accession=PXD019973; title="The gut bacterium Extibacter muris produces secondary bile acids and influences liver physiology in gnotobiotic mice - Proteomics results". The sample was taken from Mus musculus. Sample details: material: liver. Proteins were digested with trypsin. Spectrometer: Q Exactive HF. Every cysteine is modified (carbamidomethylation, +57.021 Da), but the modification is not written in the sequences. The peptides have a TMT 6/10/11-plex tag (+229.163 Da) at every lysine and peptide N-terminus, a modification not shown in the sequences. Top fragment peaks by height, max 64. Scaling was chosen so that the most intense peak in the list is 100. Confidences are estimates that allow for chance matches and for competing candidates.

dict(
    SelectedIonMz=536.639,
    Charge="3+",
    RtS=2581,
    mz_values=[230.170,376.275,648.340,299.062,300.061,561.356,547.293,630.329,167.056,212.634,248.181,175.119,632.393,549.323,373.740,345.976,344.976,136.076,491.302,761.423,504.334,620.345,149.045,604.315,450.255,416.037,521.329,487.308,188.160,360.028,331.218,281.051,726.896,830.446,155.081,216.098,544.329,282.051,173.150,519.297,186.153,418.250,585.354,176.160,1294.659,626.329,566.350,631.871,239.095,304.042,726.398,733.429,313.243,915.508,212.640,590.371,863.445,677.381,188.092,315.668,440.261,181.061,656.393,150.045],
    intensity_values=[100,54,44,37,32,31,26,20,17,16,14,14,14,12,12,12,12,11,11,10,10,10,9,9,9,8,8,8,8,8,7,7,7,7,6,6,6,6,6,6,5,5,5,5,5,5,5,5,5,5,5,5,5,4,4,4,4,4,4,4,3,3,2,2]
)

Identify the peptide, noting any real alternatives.
TSETLSQAGQK - secure, 99%

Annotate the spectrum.
- 376.28: y1
- 504.33: y2
- 561.36: y3
- 632.39: y4
- 331.22: b1
- 418.25: b2
- 547.29: b3
- 648.34: b4
- 761.42: b5
- 487.31: y2-NH3
- 544.33: y3-NH3
- 630.33: b4-H2O
- 830.45: b6-H2O
- 519.30: a3
- 620.35: a4
- 733.43: a5
- 230.17: intact tag

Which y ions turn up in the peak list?
y1, y2, y3 and y4.

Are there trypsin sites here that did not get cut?
The peptide contains none.